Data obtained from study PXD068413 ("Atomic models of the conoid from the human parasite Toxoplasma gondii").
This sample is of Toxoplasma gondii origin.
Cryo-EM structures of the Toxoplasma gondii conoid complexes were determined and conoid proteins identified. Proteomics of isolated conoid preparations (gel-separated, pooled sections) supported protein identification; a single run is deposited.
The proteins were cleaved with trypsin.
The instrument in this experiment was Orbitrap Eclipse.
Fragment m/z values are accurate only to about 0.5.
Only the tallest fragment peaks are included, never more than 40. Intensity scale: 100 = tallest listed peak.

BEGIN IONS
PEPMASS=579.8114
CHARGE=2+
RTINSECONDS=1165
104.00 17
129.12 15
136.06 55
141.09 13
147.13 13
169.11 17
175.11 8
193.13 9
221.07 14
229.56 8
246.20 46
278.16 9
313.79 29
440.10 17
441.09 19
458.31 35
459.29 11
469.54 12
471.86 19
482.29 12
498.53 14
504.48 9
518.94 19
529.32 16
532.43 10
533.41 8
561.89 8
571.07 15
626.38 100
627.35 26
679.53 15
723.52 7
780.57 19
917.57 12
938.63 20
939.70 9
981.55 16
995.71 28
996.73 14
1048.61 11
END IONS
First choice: YGGTTFGSIKK
Certainty: 0.99
Next best: none in contention
Mods: none
Molecular formula: C53H83N13O16
Calculated mass: 1157.6081 Da
Explained intensity: 33%
Bond coverage: 7 of 10
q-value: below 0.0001
Protein match: MC family transporter, putative (TGME49_208790, A0A125YYK4)
Neutral mass: 1157.608 Da
Assignments:
129.12,y1-H2O
147.13,y1
193.13,a2
221.07,b2
278.16,b3
458.31,y4-NH3
459.29,y4-NH3 isotope
498.53,y10++
532.43,y5
571.07,p-H2O++
679.53,y6
780.57,y7
938.63,y9
939.70,y9 isotope
995.71,y10
996.73,y10 isotope